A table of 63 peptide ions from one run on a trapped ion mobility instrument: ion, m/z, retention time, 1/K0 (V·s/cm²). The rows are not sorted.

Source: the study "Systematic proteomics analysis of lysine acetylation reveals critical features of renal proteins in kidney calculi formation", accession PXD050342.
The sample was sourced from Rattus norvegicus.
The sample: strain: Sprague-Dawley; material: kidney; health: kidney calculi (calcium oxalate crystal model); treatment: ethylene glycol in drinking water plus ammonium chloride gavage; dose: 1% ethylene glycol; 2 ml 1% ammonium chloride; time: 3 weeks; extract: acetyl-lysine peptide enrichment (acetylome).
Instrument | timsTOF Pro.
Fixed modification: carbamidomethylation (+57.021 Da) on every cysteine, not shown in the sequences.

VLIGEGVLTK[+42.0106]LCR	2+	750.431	50.8	1.056
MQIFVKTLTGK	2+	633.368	31.6	0.974
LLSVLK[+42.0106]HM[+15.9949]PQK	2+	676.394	23.2	1.017
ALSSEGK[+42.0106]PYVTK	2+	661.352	19.4	0.971
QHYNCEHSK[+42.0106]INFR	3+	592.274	13.4	0.853
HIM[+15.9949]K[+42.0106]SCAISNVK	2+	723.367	14.1	1.052
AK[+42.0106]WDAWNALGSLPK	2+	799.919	51.9	1.069
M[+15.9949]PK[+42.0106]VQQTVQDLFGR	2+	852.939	44.8	1.123
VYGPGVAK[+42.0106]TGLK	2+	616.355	25.1	0.953
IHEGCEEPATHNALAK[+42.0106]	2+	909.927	14.0	1.126
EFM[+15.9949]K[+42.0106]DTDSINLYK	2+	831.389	33.2	1.093
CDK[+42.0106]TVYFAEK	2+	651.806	26.1	0.962
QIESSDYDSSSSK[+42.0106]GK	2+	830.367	9.9	1.064
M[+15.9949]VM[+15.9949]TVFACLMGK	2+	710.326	45.7	0.997
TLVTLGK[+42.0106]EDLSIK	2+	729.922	44.2	1.054
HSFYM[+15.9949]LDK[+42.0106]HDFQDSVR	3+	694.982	31.8	0.931
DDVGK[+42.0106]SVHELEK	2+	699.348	17.8	1.052
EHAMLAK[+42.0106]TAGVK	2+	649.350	16.1	0.963
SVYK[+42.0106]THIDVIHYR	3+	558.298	26.1	0.852
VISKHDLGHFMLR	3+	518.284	22.7	0.859
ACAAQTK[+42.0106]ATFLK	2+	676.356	27.5	0.997
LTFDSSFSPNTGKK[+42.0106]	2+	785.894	33.0	1.082
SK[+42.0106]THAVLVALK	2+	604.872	23.7	0.987
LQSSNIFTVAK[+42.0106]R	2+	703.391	35.4	1.012
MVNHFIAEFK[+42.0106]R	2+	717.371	34.5	1.033
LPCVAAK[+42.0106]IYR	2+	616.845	35.9	0.950
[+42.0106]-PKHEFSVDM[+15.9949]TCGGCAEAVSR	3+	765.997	19.7	0.943
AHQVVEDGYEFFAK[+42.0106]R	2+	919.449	36.0	1.155
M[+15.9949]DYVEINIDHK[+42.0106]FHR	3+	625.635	33.4	0.882
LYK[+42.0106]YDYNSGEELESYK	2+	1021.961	33.3	1.192
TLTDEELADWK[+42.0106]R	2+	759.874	38.8	1.031
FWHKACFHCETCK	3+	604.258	9.7	0.887
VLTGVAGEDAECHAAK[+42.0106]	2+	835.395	20.3	1.069
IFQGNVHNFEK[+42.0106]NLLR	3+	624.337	38.3	0.872
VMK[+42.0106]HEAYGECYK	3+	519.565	11.2	0.842
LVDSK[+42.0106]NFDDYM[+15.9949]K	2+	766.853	25.6	1.029
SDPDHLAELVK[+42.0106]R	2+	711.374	29.6	1.023
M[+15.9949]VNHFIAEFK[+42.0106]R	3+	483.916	31.3	0.766
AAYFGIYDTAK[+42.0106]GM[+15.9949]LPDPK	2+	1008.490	45.7	1.203
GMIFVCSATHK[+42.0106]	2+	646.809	33.5	0.969
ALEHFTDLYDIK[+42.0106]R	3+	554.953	39.9	0.848
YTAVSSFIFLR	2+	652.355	51.3	0.999
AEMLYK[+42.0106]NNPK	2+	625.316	18.0	0.964
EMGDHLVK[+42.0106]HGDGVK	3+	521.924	11.8	0.825
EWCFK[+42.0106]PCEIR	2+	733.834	41.1	0.989
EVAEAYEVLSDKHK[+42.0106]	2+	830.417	28.3	1.143
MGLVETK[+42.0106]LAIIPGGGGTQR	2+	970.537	50.6	1.185
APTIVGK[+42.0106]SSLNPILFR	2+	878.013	51.2	1.155
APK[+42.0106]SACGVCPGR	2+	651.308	10.3	0.943
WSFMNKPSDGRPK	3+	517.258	18.3	0.820
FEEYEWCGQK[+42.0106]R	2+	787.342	27.6	1.025
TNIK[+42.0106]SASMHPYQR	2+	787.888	16.1	1.100
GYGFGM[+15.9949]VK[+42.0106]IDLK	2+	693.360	44.0	0.991
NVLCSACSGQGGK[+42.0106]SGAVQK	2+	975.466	15.6	1.177
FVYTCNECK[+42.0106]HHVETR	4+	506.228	11.5	0.825
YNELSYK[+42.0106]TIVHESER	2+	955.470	32.1	1.256
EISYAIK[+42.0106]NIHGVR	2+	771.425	29.2	1.088
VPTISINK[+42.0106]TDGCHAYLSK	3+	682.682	31.4	0.937
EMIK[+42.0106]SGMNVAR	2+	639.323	23.1	0.980
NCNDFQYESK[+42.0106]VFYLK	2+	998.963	46.8	1.188
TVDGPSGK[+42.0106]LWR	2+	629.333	30.0	0.931
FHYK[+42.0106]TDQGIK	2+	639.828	14.2	0.972
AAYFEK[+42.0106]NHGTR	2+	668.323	11.9	0.967